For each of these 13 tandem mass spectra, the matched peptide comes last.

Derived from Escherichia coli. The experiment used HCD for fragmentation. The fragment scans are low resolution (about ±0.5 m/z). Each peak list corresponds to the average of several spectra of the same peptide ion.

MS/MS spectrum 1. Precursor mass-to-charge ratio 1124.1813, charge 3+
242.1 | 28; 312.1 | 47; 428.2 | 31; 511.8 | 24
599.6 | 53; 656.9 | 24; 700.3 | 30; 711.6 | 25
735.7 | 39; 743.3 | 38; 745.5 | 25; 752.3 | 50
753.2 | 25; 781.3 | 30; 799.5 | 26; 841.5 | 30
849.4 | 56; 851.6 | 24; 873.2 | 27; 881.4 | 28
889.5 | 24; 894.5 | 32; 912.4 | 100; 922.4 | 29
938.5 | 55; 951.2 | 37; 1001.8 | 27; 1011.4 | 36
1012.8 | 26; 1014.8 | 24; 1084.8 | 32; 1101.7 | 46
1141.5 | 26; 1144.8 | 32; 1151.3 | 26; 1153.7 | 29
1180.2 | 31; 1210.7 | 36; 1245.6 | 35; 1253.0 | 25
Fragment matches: {"752.3": "y8", "851.6": "y9 +V", "938.5": "y10 +S", "1101.7": "y11 +Y", "922.4": "y18^2+", "700.3": "b7", "799.5": "b8 +V", "912.4": "b9 +I", "1011.4": "b10 +V", "781.3": "b8-H2O", "753.2": "y8 isotope"}
Sequences that fit:
#1 APATEETVIVEGSATAPDDGENDYSVTSTSAGTK (strong, 90%)
Cleavages seen: 9 of 33; Residues whose order the peaks leave open: A1-T7, E11-A16, P17-D23, T27-K34

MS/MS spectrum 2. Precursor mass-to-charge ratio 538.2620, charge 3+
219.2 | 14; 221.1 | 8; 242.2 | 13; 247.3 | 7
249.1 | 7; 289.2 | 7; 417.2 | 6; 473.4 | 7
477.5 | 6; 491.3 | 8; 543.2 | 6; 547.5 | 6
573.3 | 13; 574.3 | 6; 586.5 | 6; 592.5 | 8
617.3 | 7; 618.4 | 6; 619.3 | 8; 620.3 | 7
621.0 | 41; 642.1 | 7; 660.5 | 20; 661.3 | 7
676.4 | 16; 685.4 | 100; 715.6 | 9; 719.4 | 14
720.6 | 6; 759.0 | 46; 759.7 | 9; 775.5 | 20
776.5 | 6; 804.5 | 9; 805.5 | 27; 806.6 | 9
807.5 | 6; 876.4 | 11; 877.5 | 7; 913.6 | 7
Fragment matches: {"289.2": "y2 +NR", "417.2": "y3 +Q", "573.3": "y5 +GV", "660.5": "y6 +S", "775.5": "y7 +N[Deamidated]", "876.4": "y8 +T", "685.4": "y12^2+", "491.3": "b4", "477.5": "b8^2+", "719.4": "b6-H2O", "574.3": "y5 isotope", "661.3": "y6 isotope", "776.5": "y7 isotope", "877.5": "y8 isotope"}
Sequences that fit:
#1 QNTFFVTN[Deamidated]SGVQNR (very strong, 99%)
Cleavages seen: 8 of 13; Residues whose order the peaks leave open: Q1-N2, T3-F4, F5-V6, G10-V11, N13-R14

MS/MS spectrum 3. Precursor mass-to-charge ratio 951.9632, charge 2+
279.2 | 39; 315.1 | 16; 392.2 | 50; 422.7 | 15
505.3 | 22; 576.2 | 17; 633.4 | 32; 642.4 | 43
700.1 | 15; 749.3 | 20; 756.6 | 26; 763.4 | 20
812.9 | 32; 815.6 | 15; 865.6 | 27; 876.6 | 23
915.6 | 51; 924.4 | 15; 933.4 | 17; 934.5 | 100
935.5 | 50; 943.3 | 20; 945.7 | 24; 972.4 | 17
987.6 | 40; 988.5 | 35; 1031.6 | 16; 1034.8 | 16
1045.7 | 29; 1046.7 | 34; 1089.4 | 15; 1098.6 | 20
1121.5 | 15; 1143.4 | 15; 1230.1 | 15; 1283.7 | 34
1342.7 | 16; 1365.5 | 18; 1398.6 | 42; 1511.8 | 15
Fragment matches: {"633.4": "y6", "1098.6": "y10", "1283.7": "y12 +GQ", "642.4": "y12^2+", "1511.8": "y14 +IN[Deamidated]", "756.6": "y14^2+", "812.9": "y15^2+ +I", "279.2": "b2 +DY", "392.2": "b3 +I", "934.5": "b8", "987.6": "b9-H2O", "505.3": "y5 or b4", "700.1": "y13^2+ or b12^2+", "1398.6": "y13 or b12", "943.3": "prec-H2O^2+", "935.5": "b8 isotope"}
Sequences that fit:
#1 DYIIN[Deamidated]GQEAQHQVSTAK (very strong, 99%)
Cleavages seen: 6 of 16; Residues whose order the peaks leave open: D1-Y2, I4-N5, G6-Q7, A9-H11, Q12-K17

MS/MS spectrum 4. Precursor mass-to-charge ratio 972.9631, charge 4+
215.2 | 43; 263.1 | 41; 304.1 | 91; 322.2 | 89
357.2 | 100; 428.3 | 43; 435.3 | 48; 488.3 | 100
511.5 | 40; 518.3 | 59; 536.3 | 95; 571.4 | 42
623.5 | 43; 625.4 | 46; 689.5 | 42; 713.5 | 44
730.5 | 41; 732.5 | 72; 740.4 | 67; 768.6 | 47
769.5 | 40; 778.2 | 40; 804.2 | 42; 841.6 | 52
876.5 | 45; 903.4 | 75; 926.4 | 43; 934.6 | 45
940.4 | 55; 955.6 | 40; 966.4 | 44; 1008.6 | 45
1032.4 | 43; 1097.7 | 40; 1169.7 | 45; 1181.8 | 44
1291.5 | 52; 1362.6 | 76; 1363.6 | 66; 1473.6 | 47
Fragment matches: {"263.1": "y2 +DE", "488.3": "y4 +PQ", "740.4": "y6 +HD", "903.4": "y7 +Y", "1032.4": "y8 +E", "1291.5": "y10 +C[Carbamidomethyl]V", "1362.6": "y11 +A", "322.2": "b3 +ASY", "435.3": "b4 +I", "536.3": "b5 +T", "732.5": "b7 +PV", "304.1": "b3-H2O", "518.3": "b5-H2O", "1473.6": "y26^2+ or y12-NH3", "1363.6": "y11 isotope"}
Sequences that fit:
#1 ASYITPVPGGVGPM[Oxidation]TVATLIENTLQAC[Carbamidomethyl]VEYHDPQDE (strong, 90%)
Cleavages seen: 11 of 35; Residues whose order the peaks leave open: A1-Y3, P6-V7, P8-Q25, C27-V28, H31-D32, P33-Q34, D35-E36

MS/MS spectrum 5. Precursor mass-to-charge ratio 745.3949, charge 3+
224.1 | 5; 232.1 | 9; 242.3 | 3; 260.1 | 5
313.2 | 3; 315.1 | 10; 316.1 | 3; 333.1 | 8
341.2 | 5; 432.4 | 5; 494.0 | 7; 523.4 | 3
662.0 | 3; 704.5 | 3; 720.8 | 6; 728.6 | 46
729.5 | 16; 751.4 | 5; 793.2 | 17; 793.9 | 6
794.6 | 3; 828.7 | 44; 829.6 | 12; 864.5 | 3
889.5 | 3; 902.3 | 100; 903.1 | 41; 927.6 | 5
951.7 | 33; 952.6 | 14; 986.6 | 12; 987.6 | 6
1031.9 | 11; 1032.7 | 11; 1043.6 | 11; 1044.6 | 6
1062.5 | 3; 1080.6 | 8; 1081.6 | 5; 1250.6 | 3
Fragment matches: {"704.5": "y6", "889.5": "y8 +NA", "986.6": "y9 +P", "494.0": "y9^2+", "1043.6": "y10 +G", "523.4": "b5", "987.6": "y9 isotope"}
Sequences that fit:
#1 ISHGQVDL[Label:13C(6)]SEL[Label:13C(6)]GPNADELLSK (strong, 90%)
Cleavages seen: 5 of 20; Residues whose order the peaks leave open: I1-Q5, V6-L11, N14-A15, D16-K21

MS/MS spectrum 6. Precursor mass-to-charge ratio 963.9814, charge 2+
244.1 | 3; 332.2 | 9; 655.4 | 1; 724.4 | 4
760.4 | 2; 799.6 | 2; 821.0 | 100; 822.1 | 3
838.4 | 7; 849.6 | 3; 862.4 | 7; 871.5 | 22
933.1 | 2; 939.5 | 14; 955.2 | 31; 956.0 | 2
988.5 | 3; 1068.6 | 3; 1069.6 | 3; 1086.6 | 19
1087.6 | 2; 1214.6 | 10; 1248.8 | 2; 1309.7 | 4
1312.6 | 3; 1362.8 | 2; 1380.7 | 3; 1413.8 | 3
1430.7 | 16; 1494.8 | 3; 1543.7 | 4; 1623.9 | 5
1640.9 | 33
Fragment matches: {"332.2": "y3 +ANK", "724.4": "y7", "838.4": "y8 +N", "939.5": "y9 +T", "1086.6": "y10 +F", "1214.6": "y11 +K", "1430.7": "y13 +TN[Deamidated]", "1543.7": "y14 +I", "1640.9": "y15 +P", "821.0": "y15^2+", "871.5": "y16^2+ +T", "988.5": "b9", "244.1": "y2-NH3", "1068.6": "y10-H2O", "1312.6": "y12-NH3", "1413.8": "y13-NH3", "1623.9": "y15-NH3", "862.4": "y16-H2O^2+", "955.2": "prec-H2O^2+", "1087.6": "y10 isotope"}
Sequences that fit:
#1 NATPITN[Deamidated]KFTNTSGFANK (very strong, 99%)
Cleavages seen: 10 of 17; Residues whose order the peaks leave open: N1-A2, T6-N7, T12-F15, A16-K18

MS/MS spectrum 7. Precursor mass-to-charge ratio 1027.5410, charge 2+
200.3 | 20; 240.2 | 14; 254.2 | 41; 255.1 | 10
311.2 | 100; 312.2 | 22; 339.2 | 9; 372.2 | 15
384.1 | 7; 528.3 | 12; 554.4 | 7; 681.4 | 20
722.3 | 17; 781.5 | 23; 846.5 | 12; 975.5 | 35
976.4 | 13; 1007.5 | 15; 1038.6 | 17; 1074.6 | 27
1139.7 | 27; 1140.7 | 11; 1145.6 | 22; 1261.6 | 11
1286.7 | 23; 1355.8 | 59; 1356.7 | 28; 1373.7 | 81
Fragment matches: {"781.5": "y7", "1038.6": "y9 +EQ", "1139.7": "y10 +T", "1286.7": "y11 +F", "1373.7": "y12 +S", "681.4": "b7", "1145.6": "b11", "311.2": "b3-H2O", "554.4": "a6", "1140.7": "y10 isotope"}
Sequences that fit:
#1 LSQVPGVSFTEQEVADL[Label:13C(6)]TK (strong, 90%)
Cleavages seen: 6 of 18; Residues whose order the peaks leave open: L1-V7, E13-K19

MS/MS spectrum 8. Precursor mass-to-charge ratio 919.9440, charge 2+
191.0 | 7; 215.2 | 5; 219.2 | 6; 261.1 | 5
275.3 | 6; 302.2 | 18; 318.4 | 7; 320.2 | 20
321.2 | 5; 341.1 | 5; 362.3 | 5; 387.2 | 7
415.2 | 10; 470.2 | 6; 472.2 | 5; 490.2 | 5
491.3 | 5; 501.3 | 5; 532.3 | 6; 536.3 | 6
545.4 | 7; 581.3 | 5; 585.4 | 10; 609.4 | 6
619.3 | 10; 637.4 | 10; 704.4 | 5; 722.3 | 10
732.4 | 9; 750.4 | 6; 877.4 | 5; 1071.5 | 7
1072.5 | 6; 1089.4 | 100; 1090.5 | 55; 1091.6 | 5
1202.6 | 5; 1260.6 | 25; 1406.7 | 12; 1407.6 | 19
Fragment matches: {"261.1": "y2 +NK", "362.3": "y3 +T", "491.3": "y4 +E", "877.4": "y7 +QEE", "1089.4": "y9 +PD", "545.4": "y9^2+", "1406.7": "y12 +FGI", "219.2": "b2 +AF", "320.2": "b3 +T", "637.4": "b6 +LFG", "750.4": "b7 +I", "1071.5": "y9-H2O", "536.3": "y9-H2O^2+", "302.2": "b3-H2O", "415.2": "b4-H2O", "619.3": "b6-H2O", "732.4": "b7-H2O", "191.0": "a2", "609.4": "a6", "722.3": "a7"}
Sequences that fit:
#1 AFTLFGIPDQEEETNK (very strong, 98%)
Cleavages seen: 9 of 15; Residues whose order the peaks leave open: A1-F2, F5-G6, P8-D9, Q10-E12, N15-K16

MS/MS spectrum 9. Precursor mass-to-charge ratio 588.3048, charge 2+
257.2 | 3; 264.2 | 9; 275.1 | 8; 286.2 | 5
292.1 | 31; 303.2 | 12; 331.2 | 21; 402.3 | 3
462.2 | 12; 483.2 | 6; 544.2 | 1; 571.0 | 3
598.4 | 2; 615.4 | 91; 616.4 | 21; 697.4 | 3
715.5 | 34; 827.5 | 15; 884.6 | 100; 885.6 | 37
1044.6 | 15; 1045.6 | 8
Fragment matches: {"303.2": "y2 +QR", "615.4": "y6", "827.5": "y8 +IV", "884.6": "y9 +G", "1044.6": "y10 +C[Carbamidomethyl]", "292.1": "b2 +MC[Carbamidomethyl]", "462.2": "b4 +GI", "286.2": "y2-NH3", "598.4": "y6-NH3", "697.4": "y7-NH3", "275.1": "b2-NH3", "331.2": "b3-H2O", "544.2": "b5-NH3", "264.2": "a2", "616.4": "y6 isotope", "885.6": "y9 isotope", "1045.6": "y10 isotope"}
Sequences that fit:
#1 MC[Carbamidomethyl]GIVGAIAQR (very strong, 99%)
Cleavages seen: 6 of 10; Residues whose order the peaks leave open: G6-A9, Q10-R11

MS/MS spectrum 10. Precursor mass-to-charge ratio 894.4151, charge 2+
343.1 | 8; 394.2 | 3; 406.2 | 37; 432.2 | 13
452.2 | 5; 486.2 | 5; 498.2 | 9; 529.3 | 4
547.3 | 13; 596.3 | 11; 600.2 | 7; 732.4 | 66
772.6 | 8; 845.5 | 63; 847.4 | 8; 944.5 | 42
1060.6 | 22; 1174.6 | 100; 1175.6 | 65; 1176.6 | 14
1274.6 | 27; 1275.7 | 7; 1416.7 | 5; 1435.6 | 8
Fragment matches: {"732.4": "y7", "845.5": "y8 +L", "944.5": "y9 +V", "1174.6": "y11 +DD", "343.1": "y3-NH3", "529.3": "y5-NH3", "1416.7": "y13-NH3", "772.6": "y14-H2O^2+", "498.2": "b4-NH3", "596.3": "b5-H2O", "1175.6": "y11 isotope"}
Sequences that fit:
#1 EPQC[Carbamidomethyl]VDDVLSVDANAR (strong, 90%)
Cleavages seen: 4 of 15; Residues whose order the peaks leave open: E1-V5, S10-R16

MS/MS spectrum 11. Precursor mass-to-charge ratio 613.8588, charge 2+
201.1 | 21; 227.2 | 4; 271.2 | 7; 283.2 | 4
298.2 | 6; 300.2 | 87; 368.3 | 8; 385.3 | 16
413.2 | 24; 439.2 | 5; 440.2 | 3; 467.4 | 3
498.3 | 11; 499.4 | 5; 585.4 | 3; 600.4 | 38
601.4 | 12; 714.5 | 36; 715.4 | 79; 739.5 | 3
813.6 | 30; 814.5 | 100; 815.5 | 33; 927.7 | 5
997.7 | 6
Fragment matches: {"600.4": "y6", "715.4": "y7 +N[Deamidated]", "814.5": "y8 +V", "927.7": "y9 +L", "300.2": "b3 +LDA", "413.2": "b4 +L", "271.2": "y2-NH3", "283.2": "b3-NH3", "201.1": "a2", "385.3": "a4", "601.4": "y6 isotope", "815.5": "y8 isotope"}
Sequences that fit:
#1 LDALVN[Deamidated]AAGILR (strong, 90%)
Cleavages seen: 4 of 11; Residues whose order the peaks leave open: L1-A3, A7-R12

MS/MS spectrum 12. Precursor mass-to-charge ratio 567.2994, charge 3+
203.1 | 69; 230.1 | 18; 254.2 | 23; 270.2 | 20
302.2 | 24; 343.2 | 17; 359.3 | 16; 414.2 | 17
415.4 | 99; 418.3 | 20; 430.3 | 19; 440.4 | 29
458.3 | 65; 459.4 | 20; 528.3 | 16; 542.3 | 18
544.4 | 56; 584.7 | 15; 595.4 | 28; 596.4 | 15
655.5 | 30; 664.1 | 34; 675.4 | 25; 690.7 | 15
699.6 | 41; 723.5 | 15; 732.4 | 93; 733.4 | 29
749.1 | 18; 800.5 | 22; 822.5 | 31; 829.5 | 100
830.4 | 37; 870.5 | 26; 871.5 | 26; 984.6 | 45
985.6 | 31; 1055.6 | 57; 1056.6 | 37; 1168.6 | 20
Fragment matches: {"458.3": "y4", "595.4": "y5 +H", "723.5": "y6 +Q", "870.5": "y7 +F", "699.6": "y13^2+", "203.1": "b2 +AM", "302.2": "b3 +V", "430.3": "b5 +AG", "343.2": "y3-H2O", "440.4": "y4-H2O", "544.4": "b11-H2O^2+", "459.4": "y4 isotope"}
Sequences that fit:
#1 AMVAGTLAN[Deamidated]FQHPTLK (very strong, 99%)
Cleavages seen: 7 of 15; Residues whose order the peaks leave open: A1-M2, A4-G5, T6-N9, P13-K16

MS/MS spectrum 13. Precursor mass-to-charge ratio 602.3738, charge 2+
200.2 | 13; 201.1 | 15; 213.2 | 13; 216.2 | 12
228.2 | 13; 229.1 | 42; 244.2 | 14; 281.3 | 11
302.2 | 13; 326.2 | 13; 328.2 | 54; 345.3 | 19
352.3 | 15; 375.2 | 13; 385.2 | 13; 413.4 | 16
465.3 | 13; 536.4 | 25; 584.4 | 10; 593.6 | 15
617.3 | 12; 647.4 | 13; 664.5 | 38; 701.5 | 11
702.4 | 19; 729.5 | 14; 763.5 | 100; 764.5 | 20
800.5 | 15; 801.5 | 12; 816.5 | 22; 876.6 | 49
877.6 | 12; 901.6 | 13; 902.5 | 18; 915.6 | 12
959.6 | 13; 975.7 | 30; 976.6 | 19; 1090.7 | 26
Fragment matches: {"465.3": "y5", "536.4": "y6 +A", "664.5": "y7 +Q", "763.5": "y8 +V", "876.6": "y9 +I", "975.7": "y10 +V", "1090.7": "y11 +D", "229.1": "b2 +ID", "328.2": "b3 +V", "200.2": "y2-H2O", "647.4": "y7-NH3", "413.4": "a4", "901.6": "a9", "201.1": "a2 or y2-NH3", "593.6": "prec-H2O^2+", "764.5": "y8 isotope", "877.6": "y9 isotope", "976.6": "y10 isotope"}
Sequences that fit:
#1 IDVIVQAL[Label:13C(6)]AGAK (very strong, 99%)
Cleavages seen: 7 of 11; Residues whose order the peaks leave open: L8-K12